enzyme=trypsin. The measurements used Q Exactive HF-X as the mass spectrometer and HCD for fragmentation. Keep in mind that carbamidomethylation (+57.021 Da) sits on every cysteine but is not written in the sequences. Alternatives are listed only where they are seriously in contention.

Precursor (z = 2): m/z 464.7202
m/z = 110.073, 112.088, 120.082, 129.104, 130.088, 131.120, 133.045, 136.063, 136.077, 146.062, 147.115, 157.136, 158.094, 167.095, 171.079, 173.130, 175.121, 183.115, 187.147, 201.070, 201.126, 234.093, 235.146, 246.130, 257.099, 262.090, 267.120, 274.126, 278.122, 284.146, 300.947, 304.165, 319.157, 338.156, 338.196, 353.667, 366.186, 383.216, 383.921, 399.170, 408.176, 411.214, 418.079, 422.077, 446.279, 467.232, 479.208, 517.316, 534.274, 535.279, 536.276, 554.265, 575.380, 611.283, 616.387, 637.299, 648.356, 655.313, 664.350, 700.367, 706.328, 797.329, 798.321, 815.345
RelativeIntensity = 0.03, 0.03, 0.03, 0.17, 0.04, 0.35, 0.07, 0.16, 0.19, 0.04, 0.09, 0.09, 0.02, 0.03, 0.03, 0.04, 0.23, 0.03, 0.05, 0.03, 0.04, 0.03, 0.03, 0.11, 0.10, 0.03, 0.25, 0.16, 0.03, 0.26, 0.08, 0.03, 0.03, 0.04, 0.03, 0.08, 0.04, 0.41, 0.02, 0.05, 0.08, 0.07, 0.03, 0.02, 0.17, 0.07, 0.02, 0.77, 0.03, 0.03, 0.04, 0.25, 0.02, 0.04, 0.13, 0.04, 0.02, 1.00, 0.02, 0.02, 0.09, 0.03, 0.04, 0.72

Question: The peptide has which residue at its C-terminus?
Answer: R = arginine.

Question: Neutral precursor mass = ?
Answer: M = (m/z − 1.00728) × 2 = 927.426 Da.

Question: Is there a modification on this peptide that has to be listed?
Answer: No, none.

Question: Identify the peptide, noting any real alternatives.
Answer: ICTSYER
Match confidence: very strong, 99%

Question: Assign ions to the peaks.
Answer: R-NH3 immonium 112.088 | C(cam) immonium 133.045 | Y immonium 136.077 | y1-NH3+ 158.094 | y1+ 175.121 | CT-CO internal 234.093 | a2+ 246.130 | CT internal 262.090 | b2+ 274.126 | y2+ 304.165 | y5-H2O++ 319.157 | y6-H2O++ 399.170 | y6++ 408.176 | y3+ 467.232 | y4+ 554.265 | y5-H2O+ 637.299 | y5+ 655.313 | y6-H2O+ 797.329 | y6-NH3+ 798.321 | y6+ 815.345

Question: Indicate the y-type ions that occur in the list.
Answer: y1, y2, y3, y4, y5 and y6.

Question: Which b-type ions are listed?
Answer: b2.

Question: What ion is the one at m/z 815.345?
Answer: Ion: y6+. m/z: 815.345. Corresponds to the last 6 residues (CTSYER), charge 1+.